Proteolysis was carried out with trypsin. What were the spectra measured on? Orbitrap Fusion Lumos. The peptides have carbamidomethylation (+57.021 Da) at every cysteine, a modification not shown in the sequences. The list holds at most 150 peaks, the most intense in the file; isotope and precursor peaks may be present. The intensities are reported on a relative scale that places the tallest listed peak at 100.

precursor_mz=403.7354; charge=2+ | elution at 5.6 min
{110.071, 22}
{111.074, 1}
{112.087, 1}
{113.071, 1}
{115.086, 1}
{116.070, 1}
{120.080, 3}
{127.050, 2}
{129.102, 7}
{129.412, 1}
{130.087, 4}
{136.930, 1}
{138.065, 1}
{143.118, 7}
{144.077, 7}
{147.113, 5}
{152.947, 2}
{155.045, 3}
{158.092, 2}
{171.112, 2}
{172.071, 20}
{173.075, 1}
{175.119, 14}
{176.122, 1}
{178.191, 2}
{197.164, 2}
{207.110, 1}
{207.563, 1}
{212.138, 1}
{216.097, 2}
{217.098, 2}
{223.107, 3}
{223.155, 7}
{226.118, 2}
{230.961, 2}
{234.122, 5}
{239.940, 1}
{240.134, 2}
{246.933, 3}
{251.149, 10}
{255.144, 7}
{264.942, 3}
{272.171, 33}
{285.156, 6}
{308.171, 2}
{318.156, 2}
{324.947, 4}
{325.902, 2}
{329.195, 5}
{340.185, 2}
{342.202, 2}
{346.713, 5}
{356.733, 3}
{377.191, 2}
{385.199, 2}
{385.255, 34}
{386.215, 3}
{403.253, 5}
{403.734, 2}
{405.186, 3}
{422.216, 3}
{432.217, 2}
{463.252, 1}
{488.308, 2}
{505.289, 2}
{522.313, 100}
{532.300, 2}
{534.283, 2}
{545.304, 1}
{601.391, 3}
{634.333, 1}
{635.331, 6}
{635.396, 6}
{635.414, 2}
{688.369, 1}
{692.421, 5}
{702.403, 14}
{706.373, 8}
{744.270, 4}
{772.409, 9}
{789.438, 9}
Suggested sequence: NGLHLPR
Assignment confidence: 99%
Mods: none; Formula: C35H59N13O9; Theoretical neutral mass: 805.4559 Da; Precursor error: +0.5 ppm; Explained intensity: 65%; Bond coverage: 6 of 6; Observed mass: 805.456 Da; Order not fixed by the main ion series: none
Ion assignments:
m/z 110.071: H immonium
m/z 111.074: H immonium isotope
m/z 112.087: R-NH3 immonium
m/z 143.118: internal-GL-CO
m/z 144.077: a2
m/z 155.045: b2-NH3
m/z 158.092: y1-NH3
m/z 171.112: internal-GL
m/z 172.071: b2
m/z 173.075: b2 isotope
m/z 175.119: y1
m/z 176.122: y1 isotope
m/z 223.155: internal-LH-CO
m/z 251.149: internal-LH
m/z 255.144: y2-NH3
m/z 272.171: y2
m/z 285.156: b3
m/z 308.171: internal-GLH
m/z 346.713: y6(2+)
m/z 385.255: y3
m/z 403.734: parent(2+)
m/z 422.216: b4
m/z 505.289: y4-NH3
m/z 522.313: y4
m/z 635.396: y5
m/z 692.421: y6